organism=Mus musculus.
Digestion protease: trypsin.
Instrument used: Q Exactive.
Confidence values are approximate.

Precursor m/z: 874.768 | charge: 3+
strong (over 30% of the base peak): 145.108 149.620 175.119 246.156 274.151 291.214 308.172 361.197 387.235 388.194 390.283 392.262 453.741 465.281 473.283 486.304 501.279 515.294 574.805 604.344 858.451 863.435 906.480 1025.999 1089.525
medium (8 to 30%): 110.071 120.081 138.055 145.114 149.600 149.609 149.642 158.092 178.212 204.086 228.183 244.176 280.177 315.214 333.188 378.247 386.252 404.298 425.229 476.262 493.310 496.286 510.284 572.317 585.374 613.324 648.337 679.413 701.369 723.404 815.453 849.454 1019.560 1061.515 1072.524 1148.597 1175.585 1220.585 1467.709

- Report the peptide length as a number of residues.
  A total of 21 residues.

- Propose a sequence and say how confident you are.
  {"(itraq4)-TK(itraq4)SEN(deam)GLEFTSSGSANTETTK(itraq4)": "85%", "something unlisted": "15%"}

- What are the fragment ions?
  291.214 = y(1) | 392.262 = y(2) | 493.310 = y(3) | 723.404 = y(5) | 246.156 = b(1) | 849.454 = b(5) | 425.229 = b(5)^2 | 906.480 = b(6) | 453.741 = b(6)^2 | 1019.560 = b(7) | 510.284 = b(7)^2 | 1148.597 = b(8) | 574.805 = b(8)^2 | 648.337 = b(9)^2 | 604.344 = y(4)-18 | 501.279 = b(7)-18^2 | 120.081 = imm. F | 145.108 = whole tag

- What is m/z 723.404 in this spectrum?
  Peak at m/z 723.404, assigned y(5): the last 5 residues (TETTK), charge 1+.

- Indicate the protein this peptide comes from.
  Non-selective voltage-gated ion channel VDAC1 (Vdac1, Q60932), residues 46 to 66.